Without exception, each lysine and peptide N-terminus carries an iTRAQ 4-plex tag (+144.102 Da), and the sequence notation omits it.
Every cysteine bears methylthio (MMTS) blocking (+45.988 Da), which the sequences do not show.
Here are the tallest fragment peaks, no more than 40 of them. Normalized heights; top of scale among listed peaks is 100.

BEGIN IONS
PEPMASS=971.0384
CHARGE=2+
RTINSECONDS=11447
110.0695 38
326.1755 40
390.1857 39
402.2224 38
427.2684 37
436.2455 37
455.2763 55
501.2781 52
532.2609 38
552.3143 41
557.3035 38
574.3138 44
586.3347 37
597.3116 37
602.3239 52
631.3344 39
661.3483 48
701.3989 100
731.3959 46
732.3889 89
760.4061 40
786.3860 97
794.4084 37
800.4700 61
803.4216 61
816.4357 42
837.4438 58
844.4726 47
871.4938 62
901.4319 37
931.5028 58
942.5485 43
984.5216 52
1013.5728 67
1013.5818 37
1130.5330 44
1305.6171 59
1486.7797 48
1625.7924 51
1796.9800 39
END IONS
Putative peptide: GGPVFELLFGIDTYLR, highly likely, 90%
Formula: C90[13C]3H141N20[15N]O24 | Monoisotopic mass: 1940.0529 Da | Mass error: +4.8 ppm | Protein: NAD(P)/FAD-dependent oxidoreductase (DN052_06865, A0A2W1KJS3) | Location: 158-173 | Order not shown by the fragments: G1-V4, F5-E6, G10-D12, T13-R16
Identified fragments: 552.3143: y4; 837.4438: y7; 984.5216: y8; 1486.7797: y12; 455.2763: b4; 731.3959: b6; 844.4726: b7; 661.3483: y11-H2O++

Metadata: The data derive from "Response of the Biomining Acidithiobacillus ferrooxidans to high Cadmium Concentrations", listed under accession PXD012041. In terms of species, the sample is from Acidithiobacillus ferrooxidans ATCC 53993. Sample details: strain: ATCC 53993; material: cells; itraq mix: control (114), adapted to 100 mM CdSO4 (115), 60 min shock in 75 mM CdSO4 (116). Proteins were subjected to digestion with trypsin. Instrument for these spectra: TripleTOF 5600.